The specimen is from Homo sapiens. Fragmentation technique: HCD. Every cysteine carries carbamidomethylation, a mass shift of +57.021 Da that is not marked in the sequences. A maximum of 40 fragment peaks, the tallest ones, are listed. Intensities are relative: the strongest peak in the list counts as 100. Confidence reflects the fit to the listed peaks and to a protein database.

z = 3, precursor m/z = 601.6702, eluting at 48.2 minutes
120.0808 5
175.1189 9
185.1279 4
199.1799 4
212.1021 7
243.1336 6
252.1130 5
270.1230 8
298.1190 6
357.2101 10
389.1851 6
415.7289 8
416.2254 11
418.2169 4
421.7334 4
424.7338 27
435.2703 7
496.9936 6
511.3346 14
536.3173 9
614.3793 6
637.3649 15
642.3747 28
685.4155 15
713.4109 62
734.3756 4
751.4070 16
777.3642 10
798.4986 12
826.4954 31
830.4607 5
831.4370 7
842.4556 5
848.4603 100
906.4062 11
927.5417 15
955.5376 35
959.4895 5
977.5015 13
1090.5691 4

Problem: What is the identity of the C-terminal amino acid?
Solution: Arginine, R.

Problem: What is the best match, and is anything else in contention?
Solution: RLGLAMALEPNTTFLR
Estimated probability: 99%

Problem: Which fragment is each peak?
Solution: immonium F = 120.0808; y1 = 175.1189; internal-LA = 185.1279; internal-PN = 212.1021; internal-LE = 243.1336; b7 2+ = 357.2101; y7-H2O 2+ = 415.7289; y7-NH3 2+ = 416.2254; y7 2+ = 424.7338; y3 = 435.2703; b5 = 511.3346; y4 = 536.3173; a6 = 614.3793; y5 = 637.3649; b6 = 642.3747; a7 = 685.4155; b7 = 713.4109; y6-NH3 = 734.3756; y6 = 751.4070; a8 = 798.4986; b8 = 826.4954; y7-NH3 = 831.4370; y7 = 848.4603; a9 = 927.5417; b9 = 955.5376; y8-H2O = 959.4895; y8 = 977.5015

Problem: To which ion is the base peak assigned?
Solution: Ion: y7. m/z: 848.4603. Corresponds to the last 7 residues (PNTTFLR), charge 1+.

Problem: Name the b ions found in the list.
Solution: b5, b6, b7, b8 and b9.

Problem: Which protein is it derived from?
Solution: Fanconi anemia group E protein (FANCE, Q9HB96), residues 509 to 524.

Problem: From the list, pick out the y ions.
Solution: y1, y3, y4, y5, y6, y7 and y8.